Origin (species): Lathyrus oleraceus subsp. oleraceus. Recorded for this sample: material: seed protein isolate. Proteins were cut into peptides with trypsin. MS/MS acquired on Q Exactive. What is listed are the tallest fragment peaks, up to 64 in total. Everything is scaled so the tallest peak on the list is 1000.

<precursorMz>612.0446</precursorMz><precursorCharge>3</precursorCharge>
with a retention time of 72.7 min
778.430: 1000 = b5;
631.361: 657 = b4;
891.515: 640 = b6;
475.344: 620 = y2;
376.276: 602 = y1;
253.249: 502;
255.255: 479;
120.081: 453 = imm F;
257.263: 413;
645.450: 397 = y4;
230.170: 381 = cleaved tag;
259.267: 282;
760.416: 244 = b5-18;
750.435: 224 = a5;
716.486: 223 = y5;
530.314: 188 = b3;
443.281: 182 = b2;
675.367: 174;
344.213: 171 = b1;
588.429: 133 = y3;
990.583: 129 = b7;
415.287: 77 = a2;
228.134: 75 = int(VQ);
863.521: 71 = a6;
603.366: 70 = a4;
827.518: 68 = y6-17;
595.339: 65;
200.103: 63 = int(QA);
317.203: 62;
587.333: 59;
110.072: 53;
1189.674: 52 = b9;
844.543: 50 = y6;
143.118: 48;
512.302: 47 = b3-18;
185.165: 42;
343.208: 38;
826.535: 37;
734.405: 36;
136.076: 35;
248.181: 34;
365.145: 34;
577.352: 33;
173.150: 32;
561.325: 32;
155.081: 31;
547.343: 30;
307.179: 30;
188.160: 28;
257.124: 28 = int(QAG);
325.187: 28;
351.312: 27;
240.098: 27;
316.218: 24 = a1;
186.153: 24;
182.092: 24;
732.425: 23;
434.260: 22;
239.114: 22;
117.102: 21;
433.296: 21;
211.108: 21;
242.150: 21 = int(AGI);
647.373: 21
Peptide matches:
1. [+229.1629]-NVSTFLVQAGIVK[+229.1629] | 99%
Modifications: a TMT 6/10/11-plex tag on the N-terminus and a TMT 6/10/11-plex tag on K13 | Elemental formula: C79[13C]8H146N18[15N]2O22 | Error: -0.5 ppm | Bond coverage: 12 of 12 | Precursor neutral mass: 1833.112 Da